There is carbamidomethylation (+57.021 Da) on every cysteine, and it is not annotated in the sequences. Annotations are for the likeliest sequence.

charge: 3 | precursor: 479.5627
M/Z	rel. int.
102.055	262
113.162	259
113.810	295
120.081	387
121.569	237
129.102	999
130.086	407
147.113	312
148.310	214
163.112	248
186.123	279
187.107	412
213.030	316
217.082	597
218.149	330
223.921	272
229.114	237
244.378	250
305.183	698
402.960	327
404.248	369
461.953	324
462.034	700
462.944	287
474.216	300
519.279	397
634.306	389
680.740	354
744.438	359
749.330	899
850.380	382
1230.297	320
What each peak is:
mz,ion
147.113,y1
218.149,y2
305.183,y3
404.248,y4
519.279,y5
634.306,y6
749.330,y7
850.380,y8
474.216,b4
129.102,y1-18
130.086,y1-17
217.082,a2
187.107,int(VS)
102.055,Imm-E
Suggested sequence: DEKTITDDDVSAK (very strong, 99%)
Modifications: none | Precursor error: -1.1 ppm | Bonds covered: 9 of 12 | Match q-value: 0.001 | Measured neutral mass: 1435.666 Da | Peptide ends: one end was not made by the enzyme | Order not fixed by the main ion series: D1-T4

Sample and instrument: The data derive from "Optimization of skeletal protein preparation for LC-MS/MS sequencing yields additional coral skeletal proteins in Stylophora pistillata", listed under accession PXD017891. Biological source: Stylophora pistillata. Protease used: trypsin. Instrument = Orbitrap Fusion Lumos.